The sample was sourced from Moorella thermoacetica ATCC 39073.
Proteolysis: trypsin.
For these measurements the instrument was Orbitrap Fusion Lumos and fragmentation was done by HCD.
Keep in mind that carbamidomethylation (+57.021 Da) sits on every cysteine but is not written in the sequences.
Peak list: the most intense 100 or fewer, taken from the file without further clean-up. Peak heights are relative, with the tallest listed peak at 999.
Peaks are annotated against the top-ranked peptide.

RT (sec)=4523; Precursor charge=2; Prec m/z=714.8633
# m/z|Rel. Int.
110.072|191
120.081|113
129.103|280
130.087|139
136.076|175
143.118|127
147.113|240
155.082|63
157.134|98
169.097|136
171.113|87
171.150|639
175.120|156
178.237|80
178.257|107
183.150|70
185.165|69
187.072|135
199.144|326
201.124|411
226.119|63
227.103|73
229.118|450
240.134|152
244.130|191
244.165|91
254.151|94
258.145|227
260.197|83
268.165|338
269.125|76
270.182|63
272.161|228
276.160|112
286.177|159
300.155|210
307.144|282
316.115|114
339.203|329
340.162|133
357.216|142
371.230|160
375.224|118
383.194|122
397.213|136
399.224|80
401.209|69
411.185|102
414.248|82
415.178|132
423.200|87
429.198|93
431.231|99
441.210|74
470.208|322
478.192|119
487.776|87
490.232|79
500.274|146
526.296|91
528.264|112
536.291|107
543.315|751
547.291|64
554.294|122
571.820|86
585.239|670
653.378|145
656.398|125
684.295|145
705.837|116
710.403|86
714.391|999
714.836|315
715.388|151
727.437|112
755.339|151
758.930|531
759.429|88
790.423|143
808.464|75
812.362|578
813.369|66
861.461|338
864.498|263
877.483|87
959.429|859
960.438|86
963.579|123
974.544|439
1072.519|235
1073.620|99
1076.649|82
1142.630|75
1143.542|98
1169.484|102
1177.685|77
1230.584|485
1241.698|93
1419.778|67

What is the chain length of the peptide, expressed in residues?
It has 13 residues.

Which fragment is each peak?
y1	147.113
y2	307.144
y3	470.208
y4	585.239
y6	755.339
y7	812.362
y8	959.429
y9	1072.519
y10	1143.542
y11	1230.584
b2	199.144
b3	286.177
b4	357.216
y1-H2O	129.103
y1-NH3	130.087
b3-H2O	268.165
b4-H2O	339.203
a2	171.150
VSA-H2O internal	240.134
SAI-H2O internal	254.151
VSA internal	258.145
SAI internal	272.161
VSAI internal	371.230
imm. F	120.081
imm. Y	136.076
y7+i	813.369
y8+i	960.438

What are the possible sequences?
VVSAIFGAVDYCK, very strong

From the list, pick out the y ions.
y1, y2, y3, y4, y6, y7, y8, y9, y10 and y11.

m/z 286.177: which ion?
You are looking at b3 at m/z 286.177, which corresponds to the first 3 residues (VVS), charge 1+.